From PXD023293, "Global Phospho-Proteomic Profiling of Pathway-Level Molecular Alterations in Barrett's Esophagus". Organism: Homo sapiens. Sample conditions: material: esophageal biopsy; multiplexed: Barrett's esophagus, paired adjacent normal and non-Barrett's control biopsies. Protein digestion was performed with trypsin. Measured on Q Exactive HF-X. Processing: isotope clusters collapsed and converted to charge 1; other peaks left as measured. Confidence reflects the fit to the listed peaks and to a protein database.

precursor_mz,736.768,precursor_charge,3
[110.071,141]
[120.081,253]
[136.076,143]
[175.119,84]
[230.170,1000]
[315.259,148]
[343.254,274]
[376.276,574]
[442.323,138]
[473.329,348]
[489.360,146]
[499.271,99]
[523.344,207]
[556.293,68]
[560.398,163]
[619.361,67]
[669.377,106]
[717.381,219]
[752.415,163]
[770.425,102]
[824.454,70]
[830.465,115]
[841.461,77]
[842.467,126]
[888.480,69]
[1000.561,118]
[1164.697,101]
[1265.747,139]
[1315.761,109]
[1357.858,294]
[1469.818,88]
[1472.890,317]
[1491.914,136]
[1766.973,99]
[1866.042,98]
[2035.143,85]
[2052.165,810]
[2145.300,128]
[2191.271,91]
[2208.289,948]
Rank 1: (+229.16)-LVC(+57.02)DLITSTK(+229.16)NEK(+229.16)
Match confidence: 99%
Other contenders: none
Mods: a TMT 6/10/11-plex tag on the N-terminus, carbamidomethylation on C3, a TMT 6/10/11-plex tag on K10 and a TMT 6/10/11-plex tag on K13 | Chemical formula: C88[13C]12H173N20[15N]3O29S | Share of listed intensity explained: 48% | Bonds covered: 8 of 12 | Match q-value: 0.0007 | Source protein: Inositol 1,4,5-trisphosphate-gated calcium channel ITPR3 (ITPR3, Q14573) | Position in protein: 1736-1748 | Species: Homo sapiens | Order not shown by the fragments: C3-D4, S8-K10, N11-E12
Peak labels:
[110.071,141] (none)
[120.081,253] (none)
[136.076,143] (none)
[175.119,84] (none)
[230.170,1000] (tag ion)
[315.259,148] (a1)
[343.254,274] (b1)
[376.276,574] (y1)
[442.323,138] (b2)
[473.329,348] (none)
[489.360,146] (none)
[499.271,99] (none)
[523.344,207] (none)
[556.293,68] (none)
[560.398,163] (none)
[619.361,67] (y3)
[669.377,106] (none)
[717.381,219] (b4)
[752.415,163] (none)
[770.425,102] (none)
[824.454,70] (none)
[830.465,115] (b5)
[841.461,77] (none)
[842.467,126] (none)
[888.480,69] (none)
[1000.561,118] (none)
[1164.697,101] (y6)
[1265.747,139] (y7)
[1315.761,109] (none)
[1357.858,294] (none)
[1469.818,88] (none)
[1472.890,317] (none)
[1491.914,136] (y9)
[1766.973,99] (y11)
[1866.042,98] (y12)
[2035.143,85] (none)
[2052.165,810] (none)
[2145.300,128] (none)
[2191.271,91] (none)
[2208.289,948] (prec)